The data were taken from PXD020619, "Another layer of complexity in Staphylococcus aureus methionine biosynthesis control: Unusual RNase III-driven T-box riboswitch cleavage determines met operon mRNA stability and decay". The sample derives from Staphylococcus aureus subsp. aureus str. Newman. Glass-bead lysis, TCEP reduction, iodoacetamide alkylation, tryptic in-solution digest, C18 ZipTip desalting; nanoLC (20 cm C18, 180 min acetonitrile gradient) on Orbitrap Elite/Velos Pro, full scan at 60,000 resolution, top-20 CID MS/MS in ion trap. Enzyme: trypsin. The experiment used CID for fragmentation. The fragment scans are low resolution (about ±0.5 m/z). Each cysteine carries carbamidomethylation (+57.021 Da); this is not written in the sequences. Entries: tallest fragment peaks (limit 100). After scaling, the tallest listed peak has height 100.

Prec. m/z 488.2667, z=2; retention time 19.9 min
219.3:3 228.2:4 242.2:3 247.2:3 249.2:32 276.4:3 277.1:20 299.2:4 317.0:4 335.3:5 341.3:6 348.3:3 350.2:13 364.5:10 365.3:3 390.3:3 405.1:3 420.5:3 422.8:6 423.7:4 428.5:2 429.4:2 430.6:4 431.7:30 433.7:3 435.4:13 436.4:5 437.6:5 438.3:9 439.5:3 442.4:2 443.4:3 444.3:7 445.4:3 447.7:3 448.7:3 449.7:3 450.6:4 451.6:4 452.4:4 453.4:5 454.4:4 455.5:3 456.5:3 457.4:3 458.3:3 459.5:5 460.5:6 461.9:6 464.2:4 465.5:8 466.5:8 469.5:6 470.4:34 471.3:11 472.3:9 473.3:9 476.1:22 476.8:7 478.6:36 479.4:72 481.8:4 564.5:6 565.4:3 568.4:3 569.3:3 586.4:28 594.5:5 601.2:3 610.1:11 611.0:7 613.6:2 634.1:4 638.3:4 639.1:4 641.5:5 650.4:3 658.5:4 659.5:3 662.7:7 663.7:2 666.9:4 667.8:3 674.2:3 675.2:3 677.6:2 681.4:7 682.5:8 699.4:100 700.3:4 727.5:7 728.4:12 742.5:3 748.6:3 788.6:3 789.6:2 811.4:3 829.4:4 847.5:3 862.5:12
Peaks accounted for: 699.4: y6, 479.4: precursor-H2O^2+, 249.2: a2, 431.7: y7^2+, 586.4: y5, 277.1: b2, 350.2: y6^2+, 862.5: y7, 472.3: y4, 681.4: y6-H2O, 335.3: y3, 641.5: b5, 700.3: y6 iso1, 829.4: b7, 742.5: b6, 390.3: b3, 811.4: b7-H2O
Potential peptides:
* LYINHTSK - confident
Mods: none | Molecular formula: C44H70N12O13 | Calculated monoisotopic mass: 974.5185 Da | Error: +0.3 ppm | Matched intensity: 44% | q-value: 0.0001 | Protein match: Uncharacterized protein (NWMN_0685, A0A0H3K7J3) | Protein's organism: Staphylococcus aureus | Neutral mass: 974.519 Da | Order not fixed by the main ion series: none